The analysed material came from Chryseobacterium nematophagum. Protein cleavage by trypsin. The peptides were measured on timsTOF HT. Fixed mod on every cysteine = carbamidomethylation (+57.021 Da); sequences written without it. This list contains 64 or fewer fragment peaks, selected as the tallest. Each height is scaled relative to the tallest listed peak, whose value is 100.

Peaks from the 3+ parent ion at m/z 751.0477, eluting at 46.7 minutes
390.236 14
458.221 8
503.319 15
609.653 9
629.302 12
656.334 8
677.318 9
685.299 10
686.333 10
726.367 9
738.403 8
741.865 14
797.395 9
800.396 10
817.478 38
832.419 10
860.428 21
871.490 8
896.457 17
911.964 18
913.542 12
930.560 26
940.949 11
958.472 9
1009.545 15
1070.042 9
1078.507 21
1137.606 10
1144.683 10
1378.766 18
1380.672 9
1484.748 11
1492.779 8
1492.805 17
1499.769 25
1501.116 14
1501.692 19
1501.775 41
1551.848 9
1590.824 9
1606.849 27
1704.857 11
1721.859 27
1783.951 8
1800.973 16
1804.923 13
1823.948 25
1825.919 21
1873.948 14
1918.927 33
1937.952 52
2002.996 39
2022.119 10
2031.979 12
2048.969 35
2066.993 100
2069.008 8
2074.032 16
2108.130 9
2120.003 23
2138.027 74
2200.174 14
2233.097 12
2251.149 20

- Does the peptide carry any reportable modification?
  Yes - oxidation on M10.

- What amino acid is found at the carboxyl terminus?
  K, lysine.

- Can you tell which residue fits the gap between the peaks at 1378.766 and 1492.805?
  The gap comes to 114.039. The residue that fits is asparagine (N), residue mass 114.043.

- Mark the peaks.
  390.236  y_3 +KDK
503.319  y_4 +L
817.478  y_7 +NSL
930.560  y_8 +L
1378.766  y_12
1492.805  y_13 +N
1606.849  y_14 +N
911.964  y_16(2+) +TD
1937.952  y_17 +D
2066.993  y_18 +E
2138.027  y_19 +A
913.542  y_8-NH3
1704.857  y_15-NH3
1804.923  y_16-H2O
1873.948  y_17-CH4SO
2002.996  y_18-CH4SO
2048.969  y_18-H2O
2074.032  y_19-CH4SO
2120.003  y_19-H2O

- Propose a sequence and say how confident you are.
  * LAEDTDNNSM(+15.99)TILNSLLKDK 99%

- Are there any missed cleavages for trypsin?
  missed=1; after K18.

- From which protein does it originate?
  M13 family peptidase (D1632_14295, A0A3M7L7M8), residues 80 to 99; number of other genes with the same peptide: 1.